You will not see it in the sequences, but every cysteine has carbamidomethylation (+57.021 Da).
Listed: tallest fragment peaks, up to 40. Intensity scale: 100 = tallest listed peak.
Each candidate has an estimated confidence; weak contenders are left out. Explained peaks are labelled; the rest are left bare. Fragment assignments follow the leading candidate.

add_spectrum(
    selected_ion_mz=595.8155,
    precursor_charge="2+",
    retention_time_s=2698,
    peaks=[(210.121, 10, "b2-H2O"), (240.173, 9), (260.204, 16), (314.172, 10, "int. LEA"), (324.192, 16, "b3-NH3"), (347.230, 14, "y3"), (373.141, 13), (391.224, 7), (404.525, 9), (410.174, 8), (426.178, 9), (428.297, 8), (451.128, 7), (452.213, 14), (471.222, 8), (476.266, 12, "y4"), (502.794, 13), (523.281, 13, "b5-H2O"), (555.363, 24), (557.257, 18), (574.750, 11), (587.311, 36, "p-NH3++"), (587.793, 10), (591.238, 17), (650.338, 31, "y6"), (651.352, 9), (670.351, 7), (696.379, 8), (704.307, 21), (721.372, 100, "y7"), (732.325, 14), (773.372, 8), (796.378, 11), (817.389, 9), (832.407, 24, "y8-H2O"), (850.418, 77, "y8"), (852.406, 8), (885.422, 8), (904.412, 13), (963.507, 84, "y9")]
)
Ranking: {"QVLEASSESLK": "99%"}
PTMs: none
Formula: C50H87N13O20
Theoretical neutral mass: 1189.6190 Da
Error: -2.2 ppm
Backbone bonds with an ion: 6 of 10
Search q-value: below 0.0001
Protein: Sterol-4-alpha-carboxylate 3-dehydrogenase erg26, decarboxylating (erg26, O43050)
Organism: Schizosaccharomyces pombe

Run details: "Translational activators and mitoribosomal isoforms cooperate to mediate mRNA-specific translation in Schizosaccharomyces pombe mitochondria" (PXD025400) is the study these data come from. The sample was taken from Schizosaccharomyces pombe 927. Sample conditions: material: mitochondria; extract: anti-cMyc immunoprecipitate. The proteins had been digested by trypsin. Source instrument: timsTOF Pro.